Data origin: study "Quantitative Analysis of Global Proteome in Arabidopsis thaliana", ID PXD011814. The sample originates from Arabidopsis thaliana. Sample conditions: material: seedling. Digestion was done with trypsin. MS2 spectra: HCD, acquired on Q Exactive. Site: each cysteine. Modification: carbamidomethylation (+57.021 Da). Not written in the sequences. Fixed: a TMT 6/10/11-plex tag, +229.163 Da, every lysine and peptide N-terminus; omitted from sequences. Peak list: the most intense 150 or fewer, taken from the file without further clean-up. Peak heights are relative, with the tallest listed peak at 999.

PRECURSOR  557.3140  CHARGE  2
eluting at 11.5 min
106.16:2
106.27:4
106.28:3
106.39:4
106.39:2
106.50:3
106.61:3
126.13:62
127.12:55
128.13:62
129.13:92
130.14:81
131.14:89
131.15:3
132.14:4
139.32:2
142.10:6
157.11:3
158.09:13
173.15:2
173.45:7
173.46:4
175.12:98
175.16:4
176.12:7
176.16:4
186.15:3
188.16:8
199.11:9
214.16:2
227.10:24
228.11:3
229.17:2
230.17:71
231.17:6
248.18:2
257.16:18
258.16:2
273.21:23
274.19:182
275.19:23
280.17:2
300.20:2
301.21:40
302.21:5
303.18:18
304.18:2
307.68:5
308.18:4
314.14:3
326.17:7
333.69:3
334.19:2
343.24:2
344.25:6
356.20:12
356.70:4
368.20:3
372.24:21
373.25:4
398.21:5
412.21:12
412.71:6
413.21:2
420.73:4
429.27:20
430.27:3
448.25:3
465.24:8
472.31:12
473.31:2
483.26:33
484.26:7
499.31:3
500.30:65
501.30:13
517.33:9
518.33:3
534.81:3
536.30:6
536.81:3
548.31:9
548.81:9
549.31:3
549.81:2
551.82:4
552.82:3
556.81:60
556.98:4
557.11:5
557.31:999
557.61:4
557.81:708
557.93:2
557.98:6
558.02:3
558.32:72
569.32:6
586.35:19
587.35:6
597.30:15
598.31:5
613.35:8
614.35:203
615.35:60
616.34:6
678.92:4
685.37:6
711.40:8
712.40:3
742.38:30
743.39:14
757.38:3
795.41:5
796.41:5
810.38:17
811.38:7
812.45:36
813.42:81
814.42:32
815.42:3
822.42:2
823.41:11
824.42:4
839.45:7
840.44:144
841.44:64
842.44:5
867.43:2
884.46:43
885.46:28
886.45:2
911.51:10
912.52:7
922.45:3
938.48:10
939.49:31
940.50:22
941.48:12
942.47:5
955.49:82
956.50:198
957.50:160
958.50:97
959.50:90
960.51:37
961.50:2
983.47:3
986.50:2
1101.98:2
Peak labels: 175.12 is y1, 274.19 is y2, 685.37 is y6, 742.38 is y7, 813.42 is y8, 301.21 is b1, 372.24 is b2, 429.27 is b3, 500.30 is b4, 614.35 is b5, 711.40 is b6, 840.44 is b7, 157.11 is y1-H2O, 158.09 is y1-NH3, 257.16 is y2-NH3, 483.26 is y4-NH3, 597.30 is y5-NH3, 795.41 is y8-H2O, 823.41 is b7-NH3, 273.21 is a1, 344.25 is a2, 472.31 is a4, 586.35 is a5, 812.45 is a7, 548.31 is parent-H2O++, 557.31 is parent++, 199.11 is internal PE-CO, 227.10 is internal PE, 314.14 is internal AGAN, 326.17 is internal PEV, 230.17 is intact tag, 126.13 is reporter, 127.12 is reporter, 128.13 is reporter, 129.13 is reporter, 130.14 is reporter, 131.14 is reporter, 131.15 is reporter, 132.14 is reporter 13C, 176.12 is y1 13C, 228.11 is internal PE 13C, 231.17 is intact tag 13C, 258.16 is y2-NH3 13C, 275.19 is y2 13C, 302.21 is b1 13C, 373.25 is b2 13C, 430.27 is b3 13C, 473.31 is a4 13C, 484.26 is y4-NH3 13C, 501.30 is b4 13C, 548.81 is parent-H2O++ 13C, 549.31 is parent-H2O++ 13C2, 549.81 is parent-H2O++ 13C3, 557.81 is parent++ 13C, 587.35 is a5 13C, 598.31 is y5-NH3 13C, 615.35 is b5 13C, 712.40 is b6 13C, 743.39 is y7 13C, 814.42 is y8 13C, 841.44 is b7 13C, 842.44 is b7 13C2
Match: AAGANPEVR, firm, 99%
PTMs: only the fixed ones | Monoisotopic mass: 1112.6141 Da | Mass error: -0.6 ppm | Bond coverage: 8 of 8 | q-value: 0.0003 | Precursor neutral mass: 1112.613 Da | Residues whose order the peaks leave open: none